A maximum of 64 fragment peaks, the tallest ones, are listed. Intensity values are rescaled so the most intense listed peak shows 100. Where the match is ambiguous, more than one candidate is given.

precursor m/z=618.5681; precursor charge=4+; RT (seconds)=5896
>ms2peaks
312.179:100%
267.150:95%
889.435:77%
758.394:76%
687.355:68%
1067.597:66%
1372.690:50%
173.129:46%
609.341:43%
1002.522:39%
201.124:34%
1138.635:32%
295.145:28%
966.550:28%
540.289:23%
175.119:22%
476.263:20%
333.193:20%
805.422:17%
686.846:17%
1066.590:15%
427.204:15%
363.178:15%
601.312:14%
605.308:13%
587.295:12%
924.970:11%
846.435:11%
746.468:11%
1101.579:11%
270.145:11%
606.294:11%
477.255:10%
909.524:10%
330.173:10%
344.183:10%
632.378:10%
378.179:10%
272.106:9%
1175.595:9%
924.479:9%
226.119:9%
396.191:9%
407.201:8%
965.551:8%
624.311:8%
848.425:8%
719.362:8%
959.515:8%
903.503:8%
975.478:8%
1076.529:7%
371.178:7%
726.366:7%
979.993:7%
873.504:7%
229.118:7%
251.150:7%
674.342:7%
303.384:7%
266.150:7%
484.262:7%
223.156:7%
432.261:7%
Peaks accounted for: 312.179 = y2; 267.150 = a2; 889.435 = y7; 758.394 = y6; 687.355 = y5; 1372.690 = y11; 173.129 = internal-TV-CO; 1002.522 = y8; 201.124 = internal-TV; 295.145 = b2; 540.289 = y4; 175.119 = y1; 476.263 = internal-PQHI; 686.846 = y11^2; 427.204 = y3; 363.178 = internal-PQH; 1101.579 = y9; 606.294 = b5-H2O; 477.255 = b4-H2O; 344.183 = y5^2; 378.179 = b3-H2O; 272.106 = internal-PC(pam); 924.479 = y15^2; 226.119 = internal-PQ; 396.191 = b3; 624.311 = b5; 848.425 = b14-H2O^2; 371.178 = internal-PC(pam)V; 726.366 = y18^3; 979.993 = y16-H2O^2; 229.118 = internal-VE; 251.150 = internal-HI; 484.262 = internal-IPC(pam)V; 223.156 = internal-HI-CO
First choice: FFTVEPQHIPC(pam)VLMAFLDHR
Probability: 99%
Elemental formula: C115H171N29O28S2
Explained intensity: 67%
Bonds covered: 13 of 19
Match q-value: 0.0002
Taxon: Homo sapiens
Order not shown by the fragments: V4-E5, P6-I9, P10-C11

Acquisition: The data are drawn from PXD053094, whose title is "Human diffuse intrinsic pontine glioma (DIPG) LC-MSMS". The biological material was derived from Homo sapiens. Sample details: material: anti-Flag immunoprecipitate from whole-cell lysate; extract: Flag affinity pull-down, SDS-PAGE gel bands. Proteolytic enzyme: trypsin. For these measurements the instrument was Q Exactive HF and fragmentation was done by HCD.